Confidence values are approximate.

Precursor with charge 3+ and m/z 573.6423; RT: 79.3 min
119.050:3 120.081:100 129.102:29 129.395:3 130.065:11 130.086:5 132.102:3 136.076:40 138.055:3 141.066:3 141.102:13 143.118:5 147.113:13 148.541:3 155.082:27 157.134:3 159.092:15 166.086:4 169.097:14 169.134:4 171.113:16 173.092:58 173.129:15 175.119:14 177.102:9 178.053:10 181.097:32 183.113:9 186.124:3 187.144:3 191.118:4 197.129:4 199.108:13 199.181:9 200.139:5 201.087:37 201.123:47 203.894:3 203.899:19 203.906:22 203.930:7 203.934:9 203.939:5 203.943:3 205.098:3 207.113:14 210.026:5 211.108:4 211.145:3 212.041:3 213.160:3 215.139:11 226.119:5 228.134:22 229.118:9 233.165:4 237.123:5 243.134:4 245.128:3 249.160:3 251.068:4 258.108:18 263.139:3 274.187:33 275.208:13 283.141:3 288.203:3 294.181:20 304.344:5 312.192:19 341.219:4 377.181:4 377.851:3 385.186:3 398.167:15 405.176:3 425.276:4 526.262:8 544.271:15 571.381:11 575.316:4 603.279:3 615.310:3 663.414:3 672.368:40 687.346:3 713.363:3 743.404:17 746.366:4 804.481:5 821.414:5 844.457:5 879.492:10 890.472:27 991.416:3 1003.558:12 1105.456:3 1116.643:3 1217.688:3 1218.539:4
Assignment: AEGFPTILFAPANDKK
Chance of being right: 99%
Formula: C80H123N19O23
Theoretical neutral mass: 1717.9039 Da
Bonds covered: 12 of 15
Precursor neutral mass: 1717.905 Da
Stretches of unproven order: A1-E2, A12-D14
Ions assigned:
* 147.113 = y1 +K
* 275.208 = y2 +K
* 575.316 = y5 +AND
* 672.368 = y6 +P
* 743.404 = y7 +A
* 890.472 = y8 +F
* 1003.558 = y9 +L
* 1116.643 = y10 +I
* 1217.688 = y11 +T
* 201.087 = b2 +AE
* 258.108 = b3 +G
* 405.176 = b4 +F
* 603.279 = b6 +PT
* 129.102 = y1-H2O
* 130.086 = y1-NH3
* 173.092 = a2
* 377.181 = a4
* 283.141 = internal PAN
* 294.181 = internal PTI-H2O
* 312.192 = internal PTI
* 398.167 = internal PAND
* 425.276 = internal PTIL
* 526.262 = internal PANDK
* 120.081 = immonium F

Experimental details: Digestion: trypsin. Data acquired on Q Exactive.